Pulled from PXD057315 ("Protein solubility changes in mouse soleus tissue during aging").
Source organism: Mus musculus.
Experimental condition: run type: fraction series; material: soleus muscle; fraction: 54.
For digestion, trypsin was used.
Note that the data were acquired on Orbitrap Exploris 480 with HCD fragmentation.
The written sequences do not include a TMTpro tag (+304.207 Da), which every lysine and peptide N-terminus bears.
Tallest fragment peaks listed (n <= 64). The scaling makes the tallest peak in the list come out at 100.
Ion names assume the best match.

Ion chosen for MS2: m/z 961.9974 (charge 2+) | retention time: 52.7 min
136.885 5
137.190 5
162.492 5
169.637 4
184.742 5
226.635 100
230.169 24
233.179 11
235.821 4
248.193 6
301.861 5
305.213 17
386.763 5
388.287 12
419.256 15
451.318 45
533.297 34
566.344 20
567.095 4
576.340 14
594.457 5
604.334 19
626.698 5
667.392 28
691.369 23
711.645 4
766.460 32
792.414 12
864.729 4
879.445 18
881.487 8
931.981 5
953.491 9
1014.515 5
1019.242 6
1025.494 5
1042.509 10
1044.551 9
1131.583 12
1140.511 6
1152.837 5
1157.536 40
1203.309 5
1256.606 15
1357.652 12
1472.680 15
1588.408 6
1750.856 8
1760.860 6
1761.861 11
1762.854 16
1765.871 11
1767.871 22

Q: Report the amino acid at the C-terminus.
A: Lysine, K.

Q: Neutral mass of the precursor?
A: By the relation M = (m/z − 1.00728) × 2, M is 1921.980 Da.

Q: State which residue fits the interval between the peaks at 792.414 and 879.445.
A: Delta = 87.031; match: serine (S) (residue mass 87.032).

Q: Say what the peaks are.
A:
451.32 y1
566.34 y2
667.39 y3
766.46 y4
881.49 y5
1044.55 y6
1131.58 y7
419.26 b1
533.30 b2
604.33 b3
691.37 b4
792.41 b5
879.45 b6
1042.51 b7
1157.54 b8
1256.61 b9
1357.65 b10
1472.68 b11
1140.51 b8-NH3
576.34 a3
1014.52 a7
953.49 precursor-NH3^2
305.21 cleaved tag

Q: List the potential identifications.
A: NNASTSYDVTDK, 99%

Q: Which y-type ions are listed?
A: y1, y2, y3, y4, y5, y6 and y7.